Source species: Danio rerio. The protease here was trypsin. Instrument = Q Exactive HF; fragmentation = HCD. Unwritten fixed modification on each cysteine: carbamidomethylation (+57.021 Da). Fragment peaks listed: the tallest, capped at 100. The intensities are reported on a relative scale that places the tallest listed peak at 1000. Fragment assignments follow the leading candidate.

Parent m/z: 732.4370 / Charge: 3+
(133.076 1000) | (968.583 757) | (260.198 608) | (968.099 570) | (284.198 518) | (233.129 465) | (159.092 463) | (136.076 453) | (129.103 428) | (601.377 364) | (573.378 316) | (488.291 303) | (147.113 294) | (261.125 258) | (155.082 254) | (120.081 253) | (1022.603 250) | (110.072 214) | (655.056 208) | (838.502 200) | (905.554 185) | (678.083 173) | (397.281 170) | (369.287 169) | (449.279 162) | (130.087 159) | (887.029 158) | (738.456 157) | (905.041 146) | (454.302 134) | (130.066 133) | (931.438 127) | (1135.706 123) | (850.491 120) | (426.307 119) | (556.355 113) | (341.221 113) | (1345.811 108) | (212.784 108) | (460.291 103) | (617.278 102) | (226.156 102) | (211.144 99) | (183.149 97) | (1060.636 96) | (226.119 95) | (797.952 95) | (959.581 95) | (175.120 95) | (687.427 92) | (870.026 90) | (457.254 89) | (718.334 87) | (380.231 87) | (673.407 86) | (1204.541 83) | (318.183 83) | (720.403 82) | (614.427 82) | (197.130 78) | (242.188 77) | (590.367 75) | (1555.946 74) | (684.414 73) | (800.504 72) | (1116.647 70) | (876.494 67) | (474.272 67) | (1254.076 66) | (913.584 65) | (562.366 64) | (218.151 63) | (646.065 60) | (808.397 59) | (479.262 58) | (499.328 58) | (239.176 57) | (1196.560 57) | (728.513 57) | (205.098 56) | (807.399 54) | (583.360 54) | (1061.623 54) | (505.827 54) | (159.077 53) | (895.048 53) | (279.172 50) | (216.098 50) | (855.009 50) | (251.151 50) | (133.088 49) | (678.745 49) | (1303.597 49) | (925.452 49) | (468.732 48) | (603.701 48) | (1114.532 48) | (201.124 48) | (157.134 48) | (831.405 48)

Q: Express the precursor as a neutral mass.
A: In daltons, 2194.289, from (m/z − 1.00728) × 3.

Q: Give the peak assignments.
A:
260.198  y2
968.099  y18(2+)
284.198  int LLG
233.129  a2
136.076  Y immonium
129.103  y1-H2O
147.113  y1
261.125  b2
1022.603  y9
110.072  H immonium
678.083  y19(3+)
130.087  y1-NH3
738.456  y6
850.491  b8
1345.811  y12
1060.636  b10
797.952  b15(2+)
959.581  y18-NH3(2+)
380.231  int PGPK
673.407  y12(2+)
242.188  y2-H2O
590.367  int PGPKPL
1555.946  y14
474.272  b9(2+)
479.262  int HILD

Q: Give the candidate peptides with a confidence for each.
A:
1. YPPGPKPLPLLGNLHILDLK - very high